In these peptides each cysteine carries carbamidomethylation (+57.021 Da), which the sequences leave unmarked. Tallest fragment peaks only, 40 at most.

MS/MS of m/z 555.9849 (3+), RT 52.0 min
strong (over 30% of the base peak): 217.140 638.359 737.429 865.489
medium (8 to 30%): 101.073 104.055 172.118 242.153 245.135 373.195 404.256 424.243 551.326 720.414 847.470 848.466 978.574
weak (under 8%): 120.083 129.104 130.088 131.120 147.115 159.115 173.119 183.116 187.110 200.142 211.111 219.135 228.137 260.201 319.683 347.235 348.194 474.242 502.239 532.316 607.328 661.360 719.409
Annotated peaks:
- 129.104: y(1)-H2O
- 130.088: y(1)-NH3
- 147.115: y(1)
- 348.194: y(3)
- 532.316: y(5)
- 607.328: b(5)
- 661.360: y(6)
- 720.414: b(6)
- 847.470: y(8)
Best match: LHLENLVSVEALSNK, 0.90
Elemental formula: C73H124N20O24; Calculated monoisotopic mass: 1664.9097 Da; Error: +13.9 ppm; Matched intensity: 10%; Bond coverage: 7 of 14; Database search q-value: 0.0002; Protein: Aspartate carbamoyltransferase (pyrB, A0A2R8A043); Residues: 8-22; Protein's organism: Carnobacterium divergens; Order taken from the database: L1-N5, S8-V9, A11-L12, S13-N14
Looks chimeric with: MLQVSFGSLK, 2+, precursor 555.31. Ions: b(2) 245.135, y(2) 260.201, y(3) 347.235, b(3) 373.195, y(4) 404.256, y(5) 551.326, y(6) 638.359, y(7) 737.429, y(8) 865.489, y(9) 978.574

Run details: The sample: material: bacterial cells; medium: meat simulation medium; time: exponential growth phase. The sample was digested using trypsin. Spectra were acquired by HCD fragmentation; the instrument was Q Exactive HF-X.